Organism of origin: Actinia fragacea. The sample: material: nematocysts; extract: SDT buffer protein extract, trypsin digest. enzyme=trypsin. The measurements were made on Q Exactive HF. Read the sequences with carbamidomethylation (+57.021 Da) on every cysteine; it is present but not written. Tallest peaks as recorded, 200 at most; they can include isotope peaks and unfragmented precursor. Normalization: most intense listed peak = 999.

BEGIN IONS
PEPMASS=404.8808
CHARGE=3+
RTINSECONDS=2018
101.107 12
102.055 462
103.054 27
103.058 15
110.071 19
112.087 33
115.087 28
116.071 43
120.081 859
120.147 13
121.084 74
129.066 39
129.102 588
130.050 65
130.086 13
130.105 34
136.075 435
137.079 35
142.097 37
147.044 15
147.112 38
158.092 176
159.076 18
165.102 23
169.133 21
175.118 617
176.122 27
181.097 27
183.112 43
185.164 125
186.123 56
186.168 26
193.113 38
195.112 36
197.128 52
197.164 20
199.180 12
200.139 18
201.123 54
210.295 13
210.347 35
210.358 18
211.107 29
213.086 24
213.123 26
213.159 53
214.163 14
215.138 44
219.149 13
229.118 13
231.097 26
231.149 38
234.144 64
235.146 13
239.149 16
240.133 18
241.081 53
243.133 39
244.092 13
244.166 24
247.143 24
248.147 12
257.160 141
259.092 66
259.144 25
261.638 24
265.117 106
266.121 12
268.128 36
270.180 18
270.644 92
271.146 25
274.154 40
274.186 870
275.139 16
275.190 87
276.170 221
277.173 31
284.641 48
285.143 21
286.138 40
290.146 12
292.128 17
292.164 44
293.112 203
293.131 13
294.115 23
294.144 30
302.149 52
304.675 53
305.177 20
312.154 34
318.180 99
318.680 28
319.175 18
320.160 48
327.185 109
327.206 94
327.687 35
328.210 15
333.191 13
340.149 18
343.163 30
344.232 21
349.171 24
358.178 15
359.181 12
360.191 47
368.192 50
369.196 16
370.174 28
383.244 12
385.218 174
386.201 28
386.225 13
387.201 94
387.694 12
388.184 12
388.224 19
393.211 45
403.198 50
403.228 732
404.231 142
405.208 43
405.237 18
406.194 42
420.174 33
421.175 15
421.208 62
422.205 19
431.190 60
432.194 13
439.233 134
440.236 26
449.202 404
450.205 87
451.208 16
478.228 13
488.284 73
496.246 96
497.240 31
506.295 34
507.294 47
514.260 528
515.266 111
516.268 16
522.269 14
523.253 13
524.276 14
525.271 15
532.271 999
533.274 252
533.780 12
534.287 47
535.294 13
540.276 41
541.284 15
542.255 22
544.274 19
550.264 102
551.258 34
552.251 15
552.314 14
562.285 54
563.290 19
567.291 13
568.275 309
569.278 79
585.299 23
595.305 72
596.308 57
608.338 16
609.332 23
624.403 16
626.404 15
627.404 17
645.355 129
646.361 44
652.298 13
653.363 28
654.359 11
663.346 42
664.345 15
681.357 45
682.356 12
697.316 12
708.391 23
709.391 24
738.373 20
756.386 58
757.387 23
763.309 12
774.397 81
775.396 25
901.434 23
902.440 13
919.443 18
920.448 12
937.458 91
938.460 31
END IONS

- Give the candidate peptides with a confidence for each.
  {"FKYEIEEVR": "98%"}

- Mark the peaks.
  [(532.271, "y4"), (274.186, "y2"), (120.081, "imm F"), (403.228, "y3"), (175.118, "y1"), (514.260, "y4-H2O"), (102.055, "imm E"), (136.075, "imm Y"), (568.275, "b4"), (533.274, "y4 M+1"), (276.170, "b2"), (293.112, "int. YE"), (158.092, "y1-NH3"), (385.218, "y3-H2O"), (404.231, "y3 M+1"), (257.160, "y2-NH3"), (439.233, "b3"), (645.355, "y5"), (515.266, "y4-H2O M+1"), (265.117, "int. YE-CO"), (550.264, "b4-H2O"), (937.458, "y7"), (275.190, "y2 M+1"), (774.397, "y6"), (569.278, "b4 M+1"), (121.084, "imm F M+1"), (259.092, "int. EE"), (421.208, "int. KYE"), (756.386, "y6-H2O"), (201.123, "int. EV-CO"), (241.081, "int. EE-H2O"), (403.198, "int. KYE-H2O"), (284.641, "b4++"), (534.287, "int. KYEI"), (681.357, "b5"), (215.138, "int. EI-CO"), (292.164, "int. KY"), (646.361, "y5 M+1"), (406.194, "int. YEI"), (663.346, "b5-H2O"), (540.276, "a4"), (243.133, "int. EI"), (193.113, "y3-H2O++"), (137.079, "imm Y M+1"), (112.087, "imm R-NH3"), (938.460, "y7 M+1"), (277.173, "b2 M+1"), (211.107, "int. EV-H2O"), (653.363, "a5"), (386.201, "y3-NH3"), (176.122, "y1 M+1"), (440.236, "b3 M+1"), (231.097, "int. EE-CO"), (259.144, "b2-NH3"), (775.396, "y6 M+1"), (757.387, "y6-H2O M+1"), (294.115, "int. YE M+1"), (285.143, "b4++ M+1"), (422.205, "b3-NH3"), (405.237, "y3 M+2"), (919.443, "y7-H2O"), (516.268, "y4-H2O M+2"), (541.284, "a4 M+1"), (103.058, "imm E M+1"), (664.345, "b5-H2O M+1"), (524.276, "y8-H2O++"), (386.225, "y3-H2O M+1"), (535.294, "int. KYEI M+1"), (229.118, "int. EV"), (682.356, "b5 M+1"), (388.184, "int. YEI-H2O"), (920.448, "y7-H2O M+1"), (266.121, "int. YE-CO M+1"), (101.107, "imm K")]

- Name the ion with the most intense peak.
  The ion y4 gives the peak at m/z 532.271; it corresponds to the last 4 residues (EEVR), charge 1+.

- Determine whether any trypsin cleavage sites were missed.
  1 in total, after K2.

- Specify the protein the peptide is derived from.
  Major antigen-like (LOC116302485, A0A6P8ILG1, Actinia tenebrosa), residues 72 to 80.